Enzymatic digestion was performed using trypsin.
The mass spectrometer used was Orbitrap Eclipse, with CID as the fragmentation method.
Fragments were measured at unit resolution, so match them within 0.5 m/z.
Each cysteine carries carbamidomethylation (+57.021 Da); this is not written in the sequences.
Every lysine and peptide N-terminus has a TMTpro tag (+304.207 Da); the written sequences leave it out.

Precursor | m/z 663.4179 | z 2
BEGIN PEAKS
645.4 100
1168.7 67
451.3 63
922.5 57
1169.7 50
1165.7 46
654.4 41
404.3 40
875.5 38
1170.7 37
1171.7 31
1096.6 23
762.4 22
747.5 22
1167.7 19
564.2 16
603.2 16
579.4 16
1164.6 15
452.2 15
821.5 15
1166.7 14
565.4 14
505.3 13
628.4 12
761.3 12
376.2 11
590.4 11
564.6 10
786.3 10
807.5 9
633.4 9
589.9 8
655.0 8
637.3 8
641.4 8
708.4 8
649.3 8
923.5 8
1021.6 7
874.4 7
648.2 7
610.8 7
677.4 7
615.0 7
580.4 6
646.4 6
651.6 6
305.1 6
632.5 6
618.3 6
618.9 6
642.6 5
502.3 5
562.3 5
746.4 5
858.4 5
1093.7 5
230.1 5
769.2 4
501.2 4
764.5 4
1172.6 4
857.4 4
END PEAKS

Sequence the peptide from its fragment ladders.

For precursor m/z 663.4179 and charge 2+: neutral mass 1324.821 Da.

y ions, from the C-terminus, starting at water plus a proton (19.018):
y1 451.3: +432.3 = K(+304.21)
y2 564.2: +112.9 = L/I
y4 764.5: +200.3 = a gap that may be A + E, or L/I + S, or T + V (this step gives no order)
y5 821.5: +57.0 = G
y6 922.5: +101.0 = T
Remainder from the last y ion to MH+: 403.3 = V with the terminal +304.21

Start at 1.007 (a proton) and follow the b series from the N-terminus:
b1 404.3: +403.3 = V with the terminal +304.21
b2 505.3: +101.0 = T
b3 562.3: +57.0 = G
b4 633.4: +71.1 = A
b5 762.4: +129.0 = E
b6 875.5: +113.1 = L/I
Whole peptide (MH+, less water) minus the last b ion: 432.3 = K(+304.21)

Peptide matched to the spectrum: VTGAELK, computed mass 1324.821 Da. The masses do not tell L from I, so that choice is not read from the ladders.

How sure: 0.99
Explained peaks:
451.3 → y1+
564.2 → y2+
764.5 → y4+
821.5 → y5+
922.5 → y6+
404.3 → b1+
505.3 → b2+
562.3 → b3+
633.4 → b4+
762.4 → b5+
875.5 → b6+
746.4 → y4-H2O+
747.5 → y4-NH3+
857.4 → b6-H2O+
858.4 → b6-NH3+
376.2 → a1+
654.4 → parent-H2O++
452.2 → y1+ isotope
923.5 → y6+ isotope